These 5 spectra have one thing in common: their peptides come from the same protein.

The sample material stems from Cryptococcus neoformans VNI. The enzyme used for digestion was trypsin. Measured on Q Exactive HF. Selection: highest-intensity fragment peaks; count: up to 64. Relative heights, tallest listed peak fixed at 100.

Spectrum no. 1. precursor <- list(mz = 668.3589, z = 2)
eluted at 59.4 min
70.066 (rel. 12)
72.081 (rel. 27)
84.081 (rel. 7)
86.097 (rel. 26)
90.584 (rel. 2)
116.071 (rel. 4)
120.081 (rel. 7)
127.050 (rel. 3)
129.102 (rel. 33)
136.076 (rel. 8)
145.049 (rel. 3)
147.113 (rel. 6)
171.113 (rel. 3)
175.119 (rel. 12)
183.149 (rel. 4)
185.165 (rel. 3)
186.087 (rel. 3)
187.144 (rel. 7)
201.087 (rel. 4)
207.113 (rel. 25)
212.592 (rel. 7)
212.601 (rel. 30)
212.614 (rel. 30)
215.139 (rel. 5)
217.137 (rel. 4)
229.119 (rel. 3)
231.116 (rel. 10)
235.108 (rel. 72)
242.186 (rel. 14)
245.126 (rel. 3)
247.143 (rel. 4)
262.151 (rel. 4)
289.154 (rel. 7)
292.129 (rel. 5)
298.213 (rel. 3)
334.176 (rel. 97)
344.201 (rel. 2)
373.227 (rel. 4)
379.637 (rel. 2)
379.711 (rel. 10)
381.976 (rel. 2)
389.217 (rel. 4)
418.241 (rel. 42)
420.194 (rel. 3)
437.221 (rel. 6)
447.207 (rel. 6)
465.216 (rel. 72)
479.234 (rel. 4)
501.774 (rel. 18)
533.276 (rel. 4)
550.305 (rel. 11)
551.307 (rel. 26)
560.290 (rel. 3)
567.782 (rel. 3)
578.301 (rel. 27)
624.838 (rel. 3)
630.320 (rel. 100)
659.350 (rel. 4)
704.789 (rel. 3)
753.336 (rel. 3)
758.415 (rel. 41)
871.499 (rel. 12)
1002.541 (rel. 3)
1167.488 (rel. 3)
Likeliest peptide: SFVMIKPDGVSR (near certain)
Identified fragments:
  175.119 y1
  262.151 y2
  418.241 y4
  630.320 y6
  758.415 y7
  379.711 y7^2
  871.499 y8
  1002.541 y9
  501.774 y9^2
  551.307 y10^2
  624.838 y11^2
  235.108 b2
  334.176 b3
  465.216 b4
  578.301 b5
  245.126 y2-17
  447.207 b4-18
  560.290 b5-18
  207.113 a2
  437.221 a4
  550.305 a5
  659.350 parent-18^2
  231.116 int VM
  242.186 int IK
  247.143 int FV
  344.201 int VMI
  373.227 int MIK
  70.066 imm. P
  72.081 imm. V
  84.081 imm. K-17
  86.097 imm. L/I
  120.081 imm. F

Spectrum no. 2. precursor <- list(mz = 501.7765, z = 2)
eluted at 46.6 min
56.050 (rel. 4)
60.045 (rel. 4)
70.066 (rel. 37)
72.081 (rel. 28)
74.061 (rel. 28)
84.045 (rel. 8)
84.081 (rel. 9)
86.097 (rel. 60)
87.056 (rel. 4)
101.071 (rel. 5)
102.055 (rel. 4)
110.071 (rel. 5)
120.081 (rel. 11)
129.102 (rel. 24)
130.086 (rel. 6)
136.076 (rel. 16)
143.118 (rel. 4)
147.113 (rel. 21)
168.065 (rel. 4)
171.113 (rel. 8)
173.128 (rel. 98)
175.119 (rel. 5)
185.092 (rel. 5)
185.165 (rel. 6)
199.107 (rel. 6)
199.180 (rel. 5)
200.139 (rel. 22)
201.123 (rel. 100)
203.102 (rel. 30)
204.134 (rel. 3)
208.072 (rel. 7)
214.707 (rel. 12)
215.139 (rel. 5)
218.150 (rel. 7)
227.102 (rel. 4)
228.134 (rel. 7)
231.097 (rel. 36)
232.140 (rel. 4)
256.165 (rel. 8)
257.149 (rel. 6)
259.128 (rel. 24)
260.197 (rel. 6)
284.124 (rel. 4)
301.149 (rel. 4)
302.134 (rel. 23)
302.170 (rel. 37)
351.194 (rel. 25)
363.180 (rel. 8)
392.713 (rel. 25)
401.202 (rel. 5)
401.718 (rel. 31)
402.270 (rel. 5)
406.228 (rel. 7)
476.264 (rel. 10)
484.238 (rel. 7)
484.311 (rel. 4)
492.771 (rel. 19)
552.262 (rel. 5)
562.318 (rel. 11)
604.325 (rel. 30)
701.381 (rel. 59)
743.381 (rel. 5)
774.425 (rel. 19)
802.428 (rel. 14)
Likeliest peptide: SLTPSDALAK (near certain)
Identified fragments:
  147.113 y1
  218.150 y2
  402.270 y4
  604.325 y6
  701.381 y7
  351.194 y7^2
  802.428 y8
  401.718 y8^2
  201.123 b2
  302.170 b3
  129.102 y1-18
  130.086 y1-17
  200.139 y2-18
  392.713 y8-18^2
  60.045 a1
  173.128 a2
  492.771 parent-18^2
  171.113 int TP-28
  185.092 int PS
  199.107 int TP
  215.139 int LT
  256.165 int ALA
  484.238 int PSDAL
  70.066 imm. P
  74.061 imm. T
  84.081 imm. K-17
  86.097 imm. L/I
Apparently also in the isolation window: TEAVQIMGR (2+), giving y1 175.119, b2 231.097, y2 232.140, b3 302.134, y3 363.180, b4 401.202, y4 476.264, y7 774.425

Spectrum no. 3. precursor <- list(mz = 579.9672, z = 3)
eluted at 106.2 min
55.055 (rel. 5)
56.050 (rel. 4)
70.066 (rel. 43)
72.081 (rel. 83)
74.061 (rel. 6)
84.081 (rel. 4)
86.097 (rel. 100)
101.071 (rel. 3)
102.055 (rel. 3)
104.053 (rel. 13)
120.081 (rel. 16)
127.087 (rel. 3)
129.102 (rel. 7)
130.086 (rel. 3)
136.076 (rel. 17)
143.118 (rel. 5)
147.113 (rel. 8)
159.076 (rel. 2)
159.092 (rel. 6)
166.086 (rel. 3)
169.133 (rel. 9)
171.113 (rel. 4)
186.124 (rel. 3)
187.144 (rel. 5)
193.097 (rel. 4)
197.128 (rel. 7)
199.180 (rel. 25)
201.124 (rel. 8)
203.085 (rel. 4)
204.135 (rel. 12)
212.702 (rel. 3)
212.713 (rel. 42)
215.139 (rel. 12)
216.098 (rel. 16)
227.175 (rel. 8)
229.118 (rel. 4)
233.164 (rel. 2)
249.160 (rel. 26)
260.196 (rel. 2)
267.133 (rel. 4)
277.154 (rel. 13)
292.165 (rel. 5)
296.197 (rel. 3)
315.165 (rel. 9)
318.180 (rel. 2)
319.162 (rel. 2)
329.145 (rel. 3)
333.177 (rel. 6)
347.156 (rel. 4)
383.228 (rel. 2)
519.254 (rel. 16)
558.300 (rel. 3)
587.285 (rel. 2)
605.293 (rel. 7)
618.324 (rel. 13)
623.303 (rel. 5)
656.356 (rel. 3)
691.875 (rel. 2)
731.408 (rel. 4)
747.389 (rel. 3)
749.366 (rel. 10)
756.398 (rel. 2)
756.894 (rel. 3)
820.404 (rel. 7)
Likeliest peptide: YITSGTPVVAMVWEGK (near certain)
Identified fragments:
  147.113 y1
  74.061 y1^2
  204.135 y2
  333.177 y3
  519.254 y4
  618.324 y5
  749.366 y6
  820.404 y7
  558.300 y10^2
  277.154 b2
  623.303 b6
  129.102 y1-18
  130.086 y1-17
  186.124 y2-18
  315.165 y3-18
  605.293 b6-18
  249.160 a2
  143.118 int VA-28
  159.076 int GT
  169.133 int PV-28
  171.113 int VA
  187.144 int IT-28
  197.128 int PV
  203.085 int AM
  215.139 int IT
  296.197 int PVV
  347.156 int TSGT
  70.066 imm. P
  72.081 imm. V
  84.081 imm. K-17
  86.097 imm. L/I
  102.055 imm. E
  104.053 imm. M
  136.076 imm. Y
  159.092 imm. W

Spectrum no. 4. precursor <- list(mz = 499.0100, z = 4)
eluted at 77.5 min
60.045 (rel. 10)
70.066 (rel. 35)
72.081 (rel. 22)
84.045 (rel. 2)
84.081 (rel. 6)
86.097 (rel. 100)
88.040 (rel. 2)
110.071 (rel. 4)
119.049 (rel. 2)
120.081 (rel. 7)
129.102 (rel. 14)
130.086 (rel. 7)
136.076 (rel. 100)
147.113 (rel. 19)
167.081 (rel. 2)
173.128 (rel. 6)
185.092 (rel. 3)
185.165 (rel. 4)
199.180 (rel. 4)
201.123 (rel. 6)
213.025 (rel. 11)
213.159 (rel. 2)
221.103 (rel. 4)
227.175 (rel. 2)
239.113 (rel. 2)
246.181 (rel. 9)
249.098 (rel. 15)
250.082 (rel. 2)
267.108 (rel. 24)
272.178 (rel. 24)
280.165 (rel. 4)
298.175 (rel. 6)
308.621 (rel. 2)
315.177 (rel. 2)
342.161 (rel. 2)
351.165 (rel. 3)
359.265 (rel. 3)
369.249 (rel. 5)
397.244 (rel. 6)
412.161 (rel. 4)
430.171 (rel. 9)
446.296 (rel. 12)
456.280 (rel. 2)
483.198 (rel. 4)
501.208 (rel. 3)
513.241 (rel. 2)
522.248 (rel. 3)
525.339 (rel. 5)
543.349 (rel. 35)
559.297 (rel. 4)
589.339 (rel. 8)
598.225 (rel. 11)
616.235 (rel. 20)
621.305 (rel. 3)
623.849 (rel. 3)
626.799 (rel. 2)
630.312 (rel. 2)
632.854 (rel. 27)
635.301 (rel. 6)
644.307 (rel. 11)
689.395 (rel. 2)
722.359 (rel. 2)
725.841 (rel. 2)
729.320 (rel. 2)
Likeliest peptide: EHYADLSARPFYPSLVK (near certain)
Identified fragments:
  147.113 y1
  246.181 y2
  359.265 y3
  446.296 y4
  543.349 y5
  272.178 y5^2
  589.339 y10^2
  632.854 y11^2
  689.395 y12^2
  267.108 b2
  430.171 b3
  501.208 b4
  616.235 b5
  308.621 b5^2
  729.320 b6
  522.248 b9^2
  644.307 b11^2
  725.841 b12^2
  129.102 y1-18
  130.086 y1-17
  525.339 y5-18
  623.849 y11-18^2
  249.098 b2-18
  412.161 b3-18
  483.198 b4-18
  598.225 b5-18
  513.241 b9-18^2
  635.301 b11-18^2
  239.113 a2
  167.081 int PS-18
  173.128 int LS-28
  185.092 int PS
  185.165 int LV-28
  201.123 int LS
  213.159 int LV
  280.165 int PSL-18
  298.175 int PSL
  315.177 int SAR
  397.244 int PSLV
  60.045 imm. S
  70.066 imm. P
  72.081 imm. V
  84.045 imm. E-18
  84.081 imm. K-17
  86.097 imm. L/I
  88.040 imm. D
  110.071 imm. H
  120.081 imm. F
  136.076 imm. Y

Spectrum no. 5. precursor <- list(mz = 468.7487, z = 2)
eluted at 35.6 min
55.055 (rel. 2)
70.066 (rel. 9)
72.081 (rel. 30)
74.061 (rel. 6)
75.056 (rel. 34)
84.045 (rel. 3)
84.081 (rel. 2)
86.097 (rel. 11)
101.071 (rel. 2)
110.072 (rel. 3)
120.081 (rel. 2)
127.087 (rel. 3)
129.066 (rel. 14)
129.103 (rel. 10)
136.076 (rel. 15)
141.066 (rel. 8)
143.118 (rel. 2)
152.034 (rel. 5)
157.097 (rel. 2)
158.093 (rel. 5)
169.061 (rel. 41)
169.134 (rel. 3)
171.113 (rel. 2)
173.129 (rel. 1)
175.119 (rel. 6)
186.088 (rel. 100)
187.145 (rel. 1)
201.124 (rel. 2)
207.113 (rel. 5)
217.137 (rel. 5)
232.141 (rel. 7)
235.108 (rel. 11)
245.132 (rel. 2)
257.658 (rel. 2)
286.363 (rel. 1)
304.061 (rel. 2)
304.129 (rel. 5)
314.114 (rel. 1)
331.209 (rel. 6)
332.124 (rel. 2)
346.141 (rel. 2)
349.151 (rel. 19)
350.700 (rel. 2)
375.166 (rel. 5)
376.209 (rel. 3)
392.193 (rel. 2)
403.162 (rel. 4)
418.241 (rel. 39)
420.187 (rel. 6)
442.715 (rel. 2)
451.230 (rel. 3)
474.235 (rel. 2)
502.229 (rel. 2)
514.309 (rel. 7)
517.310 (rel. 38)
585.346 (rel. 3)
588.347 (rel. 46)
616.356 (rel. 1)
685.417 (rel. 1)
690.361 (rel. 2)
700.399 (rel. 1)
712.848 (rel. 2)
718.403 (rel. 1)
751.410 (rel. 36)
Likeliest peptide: GQYAVSVGR (near certain)
Identified fragments:
  175.119 y1
  232.141 y2
  331.209 y3
  418.241 y4
  517.310 y5
  588.347 y6
  751.410 y7
  376.209 y7^2
  186.088 b2
  349.151 b3
  420.187 b4
  169.061 b2-17
  332.124 b3-17
  403.162 b4-17
  502.229 b5-17
  158.093 a2
  392.193 a4
  129.103 int VG-28
  143.118 int AV-28
  157.097 int VG
  171.113 int AV
  207.113 int YA-28
  235.108 int YA
  72.081 imm. V
  84.045 imm. Q-17
  101.071 imm. Q
  136.076 imm. Y

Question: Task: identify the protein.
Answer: Nucleoside diphosphate kinase (CNAG_04577, J9W0Q9).

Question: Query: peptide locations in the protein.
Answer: SFVMIKPDGVSR (75-86), SLTPSDALAK (108-117), EHYADLSARPFYPSLVK (118-134), YITSGTPVVAMVWEGK (135-150), GQYAVSVGR (175-183).

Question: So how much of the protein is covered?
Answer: The peptides include 64 of the 223 residues of the protein (29%).